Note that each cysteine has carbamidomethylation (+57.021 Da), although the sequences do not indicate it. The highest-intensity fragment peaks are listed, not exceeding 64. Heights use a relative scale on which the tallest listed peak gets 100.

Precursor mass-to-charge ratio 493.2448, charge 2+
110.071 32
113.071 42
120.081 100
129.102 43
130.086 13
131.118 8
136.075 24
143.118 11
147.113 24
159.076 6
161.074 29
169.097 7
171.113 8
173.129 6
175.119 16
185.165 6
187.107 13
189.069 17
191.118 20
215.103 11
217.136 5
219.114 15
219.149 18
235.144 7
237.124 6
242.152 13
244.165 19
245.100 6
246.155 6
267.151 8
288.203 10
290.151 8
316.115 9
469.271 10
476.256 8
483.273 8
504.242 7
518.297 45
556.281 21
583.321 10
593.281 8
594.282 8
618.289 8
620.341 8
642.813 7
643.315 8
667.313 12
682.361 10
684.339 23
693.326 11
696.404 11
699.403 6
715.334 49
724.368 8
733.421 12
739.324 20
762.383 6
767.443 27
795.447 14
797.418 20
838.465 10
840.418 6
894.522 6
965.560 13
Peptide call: GMLQYM[+15.9949]VK 0.99
Mods: oxidation on M6
Formula: C43H72N10O12S2
Theoretical neutral mass: 984.4773 Da
Mass error: -2.2 ppm
Cleavages seen: 5 of 7
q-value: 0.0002
Residues whose order the peaks leave open: G1-M2, M6-V7
Peak identities:
147.113: y1+
556.281: y4+
684.339: y5+
797.418: y6+
189.069: b2+
593.281: b5+
129.102: y1-H2O+
130.086: y1-NH3+
620.341: y5-CH4SO+
667.313: y5-NH3+
733.421: y6-CH4SO+
161.074: a2+
136.075: Imm-Y

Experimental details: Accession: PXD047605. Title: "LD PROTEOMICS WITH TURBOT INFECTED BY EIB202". Sample origin: Scophthalmus maximus. Experimental condition: material: liver lipid droplets; time: 48 hours post-injection; treatment: PBS injection (control). The sample was digested using trypsin. Note that the data were acquired on Q Exactive HF with HCD fragmentation.